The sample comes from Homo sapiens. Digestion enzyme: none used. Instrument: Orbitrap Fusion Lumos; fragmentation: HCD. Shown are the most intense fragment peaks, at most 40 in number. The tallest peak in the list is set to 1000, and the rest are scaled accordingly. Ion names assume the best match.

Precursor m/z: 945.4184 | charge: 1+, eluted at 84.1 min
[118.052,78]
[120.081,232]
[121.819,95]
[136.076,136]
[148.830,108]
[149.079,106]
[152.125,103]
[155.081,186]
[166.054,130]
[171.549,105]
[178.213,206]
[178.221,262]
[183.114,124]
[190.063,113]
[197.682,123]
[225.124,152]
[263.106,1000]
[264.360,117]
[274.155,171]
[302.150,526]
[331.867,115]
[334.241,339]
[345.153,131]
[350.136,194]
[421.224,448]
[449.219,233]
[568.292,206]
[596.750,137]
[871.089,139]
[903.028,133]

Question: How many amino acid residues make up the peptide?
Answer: 8 residues.

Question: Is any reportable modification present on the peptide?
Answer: Yes. Modification entry: oxidation on M8.

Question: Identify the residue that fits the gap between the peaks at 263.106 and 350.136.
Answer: Taking the difference yields 87.030, in agreement with serine (S), residue mass 87.032.

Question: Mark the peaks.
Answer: 166.054 = y1 +M(+15.99), 263.106 = y2 +P, 350.136 = y3 +S, 302.150 = b3 +FPG, 449.219 = b4 +F, 274.155 = a3, 421.224 = a4, 155.081 = int PG, 120.081 = imm F

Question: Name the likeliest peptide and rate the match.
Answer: FPGFFSPM(+15.99)
Confidence: 0.99

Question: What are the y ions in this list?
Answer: y1, y2 and y3.

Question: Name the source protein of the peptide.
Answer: Fibrinogen alpha chain (FGA, P02671), residues 529 to 536.

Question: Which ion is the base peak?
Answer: For m/z 263.106, the assignment is y2: the last 2 residues (PM), charge 1+.